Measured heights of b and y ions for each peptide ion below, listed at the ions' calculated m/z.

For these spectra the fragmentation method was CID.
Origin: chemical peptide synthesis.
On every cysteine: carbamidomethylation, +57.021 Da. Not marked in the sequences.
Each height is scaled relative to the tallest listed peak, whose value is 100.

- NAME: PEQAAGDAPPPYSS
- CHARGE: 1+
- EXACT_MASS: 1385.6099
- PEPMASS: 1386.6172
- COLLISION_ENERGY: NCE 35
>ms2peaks
453.198 3 [y4]
550.251 17 [y5]
647.304 100 [y6]
669.284 2 [b7]
718.341 18 [y7]
740.321 6 [b8]
837.374 6 [b9]
890.389 3 [y9]
961.426 4 [y10]
1032.463 2 [y11]
1160.522 3 [y12]
1194.543 8 [b12]
1281.575 19 [b13]

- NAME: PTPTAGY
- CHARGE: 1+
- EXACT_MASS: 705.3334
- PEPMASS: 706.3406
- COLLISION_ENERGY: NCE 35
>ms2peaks
310.140 3 [y3]
397.208 3 [b4]
411.187 2 [y4]
468.245 13 [b5]
508.240 100 [y5]
525.267 13 [b6]
609.288 4 [y6]

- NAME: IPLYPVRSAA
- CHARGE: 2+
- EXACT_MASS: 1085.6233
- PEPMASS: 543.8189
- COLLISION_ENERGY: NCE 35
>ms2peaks
211.144 9 [b2]
300.677 4 [y6++]
324.228 5 [b3]
382.208 2 [y7++]
404.225 2 [y4]
487.292 100 [b4]
499.295 10 [b9++]
503.294 1 [y5]
600.346 63 [y6]
763.410 26 [y7]
876.494 18 [y8]
973.547 4 [y9]

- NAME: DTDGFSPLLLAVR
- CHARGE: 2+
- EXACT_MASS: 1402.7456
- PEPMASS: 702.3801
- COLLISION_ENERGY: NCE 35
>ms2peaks
217.082 2 [b2]
274.187 5 [y2]
332.109 2 [b3]
345.224 22 [y3]
389.130 6 [b4]
434.784 2 [y8++]
458.309 19 [y4]
508.319 9 [y9++]
536.199 39 [b5]
536.829 8 [y10++]
571.393 5 [y5]
594.343 10 [y11++]
623.231 30 [b6]
644.867 1 [y12++]
684.477 8 [y6]
781.529 65 [y7]
833.368 3 [b8]
868.561 100 [y8]
946.452 11 [b9]
1015.630 12 [y9]
1059.536 18 [b10]
1072.651 11 [y10]
1130.573 5 [b11]
1187.678 5 [y11]
1229.641 5 [b12]

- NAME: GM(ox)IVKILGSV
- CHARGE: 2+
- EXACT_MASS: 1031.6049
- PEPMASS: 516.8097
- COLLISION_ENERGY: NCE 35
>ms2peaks
205.064 61 [b2]
262.140 32 [y3]
318.148 43 [b3]
358.239 1 [y7++]
375.224 17 [y4]
386.243 4 [b7++]
414.781 4 [y8++]
417.217 40 [b4]
458.270 51 [b9++]
488.308 25 [y5]
545.312 3 [b5]
616.403 47 [y6]
658.396 33 [b6]
715.471 92 [y7]
771.480 100 [b7]
828.501 93 [b8]
915.533 28 [b9]

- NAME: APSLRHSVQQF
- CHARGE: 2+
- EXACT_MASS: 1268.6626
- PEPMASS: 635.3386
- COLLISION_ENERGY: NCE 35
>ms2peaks
294.145 8 [y2]
331.690 1 [b6++]
369.213 2 [b4]
373.185 2 [y6++]
375.206 6 [b7++]
422.203 10 [y3]
424.741 5 [b8++]
451.236 3 [y7++]
488.770 29 [b9++]
507.778 2 [y8++]
521.272 8 [y4]
525.314 13 [b5]
551.294 14 [y9++]
552.799 100 [b10++]
599.820 19 [y10++]
608.304 10 [y5]
662.373 7 [b6]
745.363 8 [y6]
749.405 7 [b7]
848.474 28 [b8]
901.464 3 [y7]
976.532 29 [b9]
1014.548 2 [y8]
1101.580 4 [y9]
1104.591 2 [b10]

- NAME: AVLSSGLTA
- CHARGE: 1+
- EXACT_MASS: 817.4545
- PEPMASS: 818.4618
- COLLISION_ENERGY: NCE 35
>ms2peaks
371.229 2 [b4]
448.240 9 [y5]
458.261 9 [b5]
515.282 23 [b6]
535.272 25 [y6]
628.366 87 [b7]
648.356 24 [y7]
729.414 100 [b8]
747.425 1 [y8]

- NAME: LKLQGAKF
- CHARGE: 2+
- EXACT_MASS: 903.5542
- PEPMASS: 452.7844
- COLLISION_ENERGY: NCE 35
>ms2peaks
166.086 31 [y1]
211.624 1 [y4++]
242.186 29 [b2]
294.181 13 [y2]
306.197 4 [b6++]
355.270 14 [b3]
365.218 4 [y3]
370.245 41 [b7++]
396.242 21 [y7++]
422.240 27 [y4]
483.329 10 [b4]
550.298 15 [y5]
611.388 25 [b6]
663.382 100 [y6]
739.482 26 [b7]
791.477 3 [y7]

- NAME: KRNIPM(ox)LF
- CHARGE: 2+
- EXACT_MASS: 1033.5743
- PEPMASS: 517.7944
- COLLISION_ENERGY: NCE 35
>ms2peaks
166.086 2 [y1]
279.170 9 [y2]
285.203 1 [b2]
378.713 20 [b6++]
399.246 3 [b3]
426.206 10 [y3]
435.255 100 [b7++]
512.330 28 [b4]
523.258 9 [y4]
609.383 4 [b5]
636.343 1 [y5]
756.419 14 [b6]
869.503 1 [b7]
906.487 3 [y7]

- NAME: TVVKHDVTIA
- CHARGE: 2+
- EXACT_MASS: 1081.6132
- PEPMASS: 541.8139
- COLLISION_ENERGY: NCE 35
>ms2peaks
201.123 6 [b2]
203.139 4 [y2]
304.187 2 [y3]
340.690 1 [b6++]
390.224 3 [b7++]
428.287 3 [b4]
440.748 25 [b8++]
441.756 18 [y8++]
491.290 2 [y9++]
497.290 100 [b9++]
518.282 1 [y5]
655.341 3 [y6]
680.373 7 [b6]
779.441 17 [b7]
783.436 4 [y7]
880.489 15 [b8]
882.504 13 [y8]

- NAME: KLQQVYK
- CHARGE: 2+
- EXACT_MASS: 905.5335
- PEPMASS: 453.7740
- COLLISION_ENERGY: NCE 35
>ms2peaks
147.113 14 [y1]
242.186 8 [b2]
310.176 36 [y2]
333.184 1 [y5++]
370.245 8 [b3]
389.727 5 [y6++]
409.245 17 [y3]
498.303 4 [b4]
537.303 15 [y4]
597.372 39 [b5]
665.362 49 [y5]
760.435 49 [b6]
778.446 100 [y6]

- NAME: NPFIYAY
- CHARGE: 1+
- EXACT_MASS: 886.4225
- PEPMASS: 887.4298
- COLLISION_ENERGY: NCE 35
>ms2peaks
359.171 21 [b3]
416.182 2 [y3]
472.255 36 [b4]
529.266 3 [y4]
635.319 36 [b5]
676.334 3 [y5]
706.356 100 [b6]
773.387 11 [y6]

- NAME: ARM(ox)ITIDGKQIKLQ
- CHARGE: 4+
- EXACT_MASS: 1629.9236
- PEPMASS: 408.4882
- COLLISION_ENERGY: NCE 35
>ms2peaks
147.076 2 [y1]
188.094 2 [b3++]
228.146 1 [b2]
244.636 2 [b4++]
260.160 1 [y2]
272.176 11 [y7+++]
295.160 69 [b5++]
310.519 5 [y8+++]
315.203 2 [y5++]
334.852 1 [b9+++]
348.213 30 [y9+++]
351.702 18 [b6++]
375.181 6 [b3]
377.538 2 [b10+++]
379.250 1 [y6++]
381.896 8 [y10+++]
388.255 17 [y3]
457.931 2 [b12+++]
465.274 100 [y8++]
468.602 3 [y12+++]
488.265 9 [b4]
495.625 2 [b13+++]
501.340 6 [y4]
501.774 4 [b9++]
520.636 2 [y13+++]
521.816 98 [y9++]
572.340 19 [y10++]
589.313 14 [b5]
629.398 3 [y5]

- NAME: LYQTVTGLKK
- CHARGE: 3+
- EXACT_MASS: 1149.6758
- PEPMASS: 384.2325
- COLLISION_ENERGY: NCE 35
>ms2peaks
147.113 1 [y1]
273.684 6 [y5++]
277.155 21 [b2]
323.218 1 [y6++]
373.742 14 [y7++]
405.213 2 [b3]
437.771 100 [y8++]
445.313 5 [y4]
506.261 3 [b4]
519.303 68 [y9++]
546.361 11 [y5]
746.477 1 [y7]